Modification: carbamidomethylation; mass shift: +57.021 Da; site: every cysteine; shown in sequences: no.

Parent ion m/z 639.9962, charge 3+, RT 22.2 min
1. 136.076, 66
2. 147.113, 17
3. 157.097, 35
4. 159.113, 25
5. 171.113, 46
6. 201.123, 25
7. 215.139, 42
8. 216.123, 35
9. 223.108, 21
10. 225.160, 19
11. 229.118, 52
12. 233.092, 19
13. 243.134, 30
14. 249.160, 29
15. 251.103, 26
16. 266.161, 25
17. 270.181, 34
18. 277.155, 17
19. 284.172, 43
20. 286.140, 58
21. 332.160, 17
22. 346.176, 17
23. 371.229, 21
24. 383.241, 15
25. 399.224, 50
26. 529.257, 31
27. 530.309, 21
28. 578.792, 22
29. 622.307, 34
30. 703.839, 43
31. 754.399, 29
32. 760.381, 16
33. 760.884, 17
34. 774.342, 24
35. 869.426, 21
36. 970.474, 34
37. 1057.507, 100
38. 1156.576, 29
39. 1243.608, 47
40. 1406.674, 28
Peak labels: 147.113 = y1; 284.172 = y2; 383.241 = y3; 530.309 = y4; 754.399 = y6; 869.426 = y7; 970.474 = y8; 1057.507 = y9; 529.257 = y9++; 1156.576 = y10; 578.792 = y10++; 1243.608 = y11; 622.307 = y11++; 1406.674 = y12; 703.839 = y12++; 760.381 = y13++; 171.113 = b2; 270.181 = b3; 399.224 = b4; 266.161 = y2-H2O; 371.229 = a4; 157.097 = int GV; 201.123 = int VE-CO; 215.139 = int EI-CO; 223.108 = int YS-CO; 229.118 = int VE; 233.092 = int YS-H2O; 243.134 = int EI; 249.160 = int IY-CO; 251.103 = int YS; 277.155 = int IY; 286.140 = int GVE; 136.076 = imm(Y); 760.884 = y13++ M+1
Match: LGVEIYSVSTDSHFVHK [high]
PTMs: none
Calculated mass: 1916.9632 Da
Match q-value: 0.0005
Source protein: Alkyl hydroperoxide reductase C (ahpC, L7VM01)
Protein positions: 64-80
Precursor neutral mass: 1916.967 Da

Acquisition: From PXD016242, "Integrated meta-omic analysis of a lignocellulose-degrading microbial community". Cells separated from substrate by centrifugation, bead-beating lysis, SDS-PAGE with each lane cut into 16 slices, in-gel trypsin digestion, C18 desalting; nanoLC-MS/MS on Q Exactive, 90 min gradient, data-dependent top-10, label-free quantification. Recorded for this sample: organism: SEM1b microbial consortium (Ruminiclostridium thermocellum, Coprothermobacter proteolyticus, Methanothermobacter thermautotrophicus and others); material: cells from culture; medium: spruce cellulose medium; time: 13 h. The protein sample was treated with trypsin for digestion. Which instrument and fragmentation? Q Exactive and HCD.